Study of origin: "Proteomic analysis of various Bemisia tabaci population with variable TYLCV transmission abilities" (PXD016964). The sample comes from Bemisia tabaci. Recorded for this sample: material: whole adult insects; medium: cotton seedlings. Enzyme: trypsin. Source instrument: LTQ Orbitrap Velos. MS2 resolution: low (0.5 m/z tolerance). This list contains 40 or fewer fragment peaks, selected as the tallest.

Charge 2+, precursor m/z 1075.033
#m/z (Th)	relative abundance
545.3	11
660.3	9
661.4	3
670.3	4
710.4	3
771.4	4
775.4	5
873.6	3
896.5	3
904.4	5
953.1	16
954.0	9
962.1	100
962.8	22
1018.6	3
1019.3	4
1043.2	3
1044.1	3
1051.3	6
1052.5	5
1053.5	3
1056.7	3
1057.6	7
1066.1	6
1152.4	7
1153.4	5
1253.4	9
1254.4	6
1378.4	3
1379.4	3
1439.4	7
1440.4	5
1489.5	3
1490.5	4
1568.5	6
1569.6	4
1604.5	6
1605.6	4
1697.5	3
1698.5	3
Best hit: ILPKEEWTTFEDDQKNR [0.99]
Modified residues: none; Matched intensity: 78%; Bonds covered: 12 of 16; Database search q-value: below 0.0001; Order not fixed by the main ion series: P3-K4, Q14-R17
What each peak is:
- y4, 545.3
- y5, 660.3
- y6, 775.4
- y7, 904.4
- y8, 1051.3
- y9, 1152.4
- y10, 1253.4
- y11, 1439.4
- y12, 1568.5
- y13, 1697.5
- y15^2, 962.1
- y16^2, 1018.6
- b6, 710.4
- b7, 896.5
- b12, 1489.5
- b13, 1604.5
- y15-18^2, 953.1
- p-18^2, 1066.1
- y5 M+1, 661.4
- y8 M+1, 1052.5
- y9 M+1, 1153.4
- y10 M+1, 1254.4
- y11 M+1, 1440.4
- b12 M+1, 1490.5
- y12 M+1, 1569.6
- b13 M+1, 1605.6
- y13 M+1, 1698.5